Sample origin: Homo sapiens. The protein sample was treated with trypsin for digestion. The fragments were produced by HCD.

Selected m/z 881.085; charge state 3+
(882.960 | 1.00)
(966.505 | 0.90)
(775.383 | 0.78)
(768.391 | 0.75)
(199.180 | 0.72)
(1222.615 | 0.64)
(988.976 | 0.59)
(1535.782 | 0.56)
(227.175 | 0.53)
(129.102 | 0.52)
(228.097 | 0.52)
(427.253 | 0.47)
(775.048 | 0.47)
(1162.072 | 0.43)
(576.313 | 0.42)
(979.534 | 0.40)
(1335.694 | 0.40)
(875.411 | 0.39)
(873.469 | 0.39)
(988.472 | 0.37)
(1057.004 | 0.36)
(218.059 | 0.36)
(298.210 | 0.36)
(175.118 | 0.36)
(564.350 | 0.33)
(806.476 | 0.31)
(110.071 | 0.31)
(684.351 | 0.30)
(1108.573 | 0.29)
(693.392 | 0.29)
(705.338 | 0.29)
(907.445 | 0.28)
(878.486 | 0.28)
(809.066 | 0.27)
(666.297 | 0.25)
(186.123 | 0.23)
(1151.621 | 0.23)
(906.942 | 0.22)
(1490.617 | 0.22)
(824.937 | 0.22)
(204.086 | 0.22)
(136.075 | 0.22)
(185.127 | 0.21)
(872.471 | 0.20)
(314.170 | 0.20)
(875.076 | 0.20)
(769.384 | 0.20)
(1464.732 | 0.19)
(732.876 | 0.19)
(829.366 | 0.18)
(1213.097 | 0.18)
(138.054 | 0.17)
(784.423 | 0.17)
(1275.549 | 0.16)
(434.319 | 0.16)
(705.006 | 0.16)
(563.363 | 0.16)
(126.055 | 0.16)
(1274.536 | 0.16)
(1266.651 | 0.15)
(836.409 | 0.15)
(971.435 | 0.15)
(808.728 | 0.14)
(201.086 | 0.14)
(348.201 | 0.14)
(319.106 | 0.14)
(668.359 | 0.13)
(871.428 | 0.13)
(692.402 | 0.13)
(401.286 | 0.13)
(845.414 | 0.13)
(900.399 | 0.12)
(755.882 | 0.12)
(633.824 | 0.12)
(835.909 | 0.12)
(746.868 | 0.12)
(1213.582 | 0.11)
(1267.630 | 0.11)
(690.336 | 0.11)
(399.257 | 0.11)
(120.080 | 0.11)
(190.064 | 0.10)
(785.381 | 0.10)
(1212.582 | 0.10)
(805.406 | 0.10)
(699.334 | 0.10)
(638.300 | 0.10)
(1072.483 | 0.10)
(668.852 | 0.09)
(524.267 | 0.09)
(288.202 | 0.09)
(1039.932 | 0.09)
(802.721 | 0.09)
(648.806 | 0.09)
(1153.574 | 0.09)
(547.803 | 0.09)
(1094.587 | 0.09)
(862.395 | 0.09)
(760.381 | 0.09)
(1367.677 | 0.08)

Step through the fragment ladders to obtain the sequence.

Precursor m/z = 881.085, charge = 3+, neutral mass = 2640.233 Da.

The y-ion series, read from the C-terminus, with a start of 19.018 (water plus a proton):
y1 175.118: +156.100 = R
y2 288.202: +113.084 = L/I
y3 401.286: +113.084 = L/I
y4 564.350: +163.064 = Y
y5 693.392: +129.042 = E
y6 806.476: +113.084 = L/I
y7 966.505: +160.029 = C(+57.02)
y8 1094.587: +128.082 = K
y9 1151.621: +57.034 = G
y10 1266.651: +115.030 = D
Spacing between the final y ion and MH+: 1374.59 = a gap (residues unknown)

b ions, from the N-terminus, starting at a proton (1.007):
b2 218.059: +217.052 = possibly C(+57.02) + G
b3 319.106: +101.047 = T
b? 666.297: +347.191 = a gap (residues unknown)
b? 829.366: +163.069 = Y
b? 900.399: +71.033 = A
b? 971.435: +71.036 = A
b? 1072.483: +101.048 = T
b? 1274.536: +202.053 = possibly D + S
b? 1490.617: +216.081 = possibly D + T, or E + S

The complement of y 1266.651 lies 101.06 from b 1274.536: T

These singly charged ions give only part of the sequence: (217.052 Da)T(347.191 Da)YAAT(202.053 Da)TDGKC[Carbamidomethyl]LEYLLR. Each L may be isoleucine.

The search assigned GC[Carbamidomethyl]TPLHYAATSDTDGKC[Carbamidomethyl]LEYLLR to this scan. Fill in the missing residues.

GC[Carbamidomethyl] weighs 217.052, for the gap of 217.052.
PLH weighs 347.196, for the gap of 347.191.
SD weighs 202.059, for the gap of 202.053.
Peptide mass: 2640.231 Da (calculated).

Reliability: 0.99
Peak assignments:
ion	m/z
imm. H	110.071
imm. Y	136.075
y1	175.118
a2	190.064
b2	218.059
y2	288.202
b3	319.106
int. PLH	348.201
y3	401.286
y8++	547.803
y4	564.350
y9++	576.313
y10++	633.824
b6	666.297
y11++	684.351
y5	693.392
y20+++	775.048
y20+++ isotope	775.383
y13++	785.381
y6	806.476
y21+++	808.728
y21+++ isotope	809.066
b7	829.366
y14++	835.909
y14++ isotope	836.409
y15++	871.428
precursor-H2O+++	875.076
precursor-NH3+++	875.411
b8	900.399
y16++	906.942
y16++ isotope	907.445
y7	966.505
b9	971.435
y17++	988.472
y17++ isotope	988.976
y18++	1057.004
b10	1072.483
y8	1094.587
y9	1151.621
y20++	1162.072
y21++	1212.582
y10	1266.651
b12	1274.536
b12 isotope	1275.549
b14	1490.617